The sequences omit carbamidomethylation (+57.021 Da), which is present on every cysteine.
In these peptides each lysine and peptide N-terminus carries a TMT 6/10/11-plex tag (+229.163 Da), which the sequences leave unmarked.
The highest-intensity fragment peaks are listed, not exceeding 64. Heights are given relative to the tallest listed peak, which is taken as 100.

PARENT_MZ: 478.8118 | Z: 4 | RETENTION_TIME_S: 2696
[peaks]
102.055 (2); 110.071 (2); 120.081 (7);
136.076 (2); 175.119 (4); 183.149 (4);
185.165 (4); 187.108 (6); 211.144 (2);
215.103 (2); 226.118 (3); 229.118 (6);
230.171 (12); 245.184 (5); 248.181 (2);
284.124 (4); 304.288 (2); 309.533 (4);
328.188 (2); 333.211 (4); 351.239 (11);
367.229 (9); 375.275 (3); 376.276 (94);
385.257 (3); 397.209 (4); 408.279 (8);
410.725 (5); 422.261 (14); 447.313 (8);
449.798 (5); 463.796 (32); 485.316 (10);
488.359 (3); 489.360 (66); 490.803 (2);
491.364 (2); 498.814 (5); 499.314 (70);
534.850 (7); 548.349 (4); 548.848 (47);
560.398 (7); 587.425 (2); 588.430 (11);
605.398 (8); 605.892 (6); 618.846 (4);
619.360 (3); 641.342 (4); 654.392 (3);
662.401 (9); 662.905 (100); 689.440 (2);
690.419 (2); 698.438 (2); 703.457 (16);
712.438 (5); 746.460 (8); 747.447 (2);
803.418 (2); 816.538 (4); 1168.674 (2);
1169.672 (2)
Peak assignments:
| m/z | ion |
|---|---|
| 376.276 | y1 +K |
| 489.360 | y2 +L |
| 245.184 | y2++ |
| 588.430 | y3 +V |
| 703.457 | y4 +D |
| 816.538 | y5 +L |
| 587.425 | b1 +K |
| 351.239 | b2++ +N |
| 463.796 | b4++ +PQ |
| 499.314 | b5++ +A |
| 548.848 | b6++ +V |
| 662.905 | b8++ +LD |
| 712.438 | b9++ +V |
| 449.798 | y6-NH3++ |
| 485.316 | y7-NH3++ |
| 490.803 | b5-NH3++ |
| 654.392 | b8-NH3++ |
| 187.108 | DV-CO internal |
| 215.103 | DV internal |
| 226.118 | PQ internal |
| 229.118 | LD internal |
| 328.188 | VLD internal |
| 230.171 | tag ion |
Candidates:
- KNPQAVLDVLK - 99%
Calculated monoisotopic mass: 1911.2126 Da
Error: +2.9 ppm
Share of listed intensity explained: 74%
Backbone bonds with an ion: 9 of 10
Stretches of unproven order: P3-Q4

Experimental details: The sample analysed here came from Rattus norvegicus. Recorded for this sample: material: adenohypophysis; multiplexed conditions: negative control and GnRH (gonadorelin) treated. The protein sample was treated with trypsin for digestion. Acquired on Q Exactive HF with HCD.